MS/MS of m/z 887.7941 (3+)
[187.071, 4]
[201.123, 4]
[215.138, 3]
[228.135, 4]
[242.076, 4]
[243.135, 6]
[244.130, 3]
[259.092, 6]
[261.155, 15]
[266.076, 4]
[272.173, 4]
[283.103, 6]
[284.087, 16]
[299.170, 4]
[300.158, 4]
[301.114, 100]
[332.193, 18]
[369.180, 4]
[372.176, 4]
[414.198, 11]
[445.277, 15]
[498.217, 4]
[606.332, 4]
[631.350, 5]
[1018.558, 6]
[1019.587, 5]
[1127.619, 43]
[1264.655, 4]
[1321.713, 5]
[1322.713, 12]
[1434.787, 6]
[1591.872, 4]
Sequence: NGEIEETGVAAGVLGHPATGVAWLANK (confidence 90%)
Modified residues: none; Chemical formula: C117H185N33O38; Precursor error: +1.7 ppm; Backbone bonds with an ion: 8 of 26; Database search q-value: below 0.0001; Precursor neutral mass: 2660.360 Da; Order not shown by the fragments: N1-E3, E5-V13, L14-H16, P17-A22, N26-K27
Peaks accounted for:
y2 261.155
y3 332.193
y4 445.277
y5 631.350
y11 1127.619
y14 1434.787
b3 301.114
b4 414.198
y2-NH3 244.130
b3-H2O 283.103
b3-NH3 284.087
int GE 187.071
int EI-CO 215.138
int GVA 228.135
int EI 243.135
int EE 259.092
int LAN 299.170
int EIE 372.176

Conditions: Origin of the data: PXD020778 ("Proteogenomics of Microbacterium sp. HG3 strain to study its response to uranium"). Species: Microbacterium sp. Sample details: strain: HG3. Proteolysis was carried out with trypsin. The instrument was Q Exactive HF.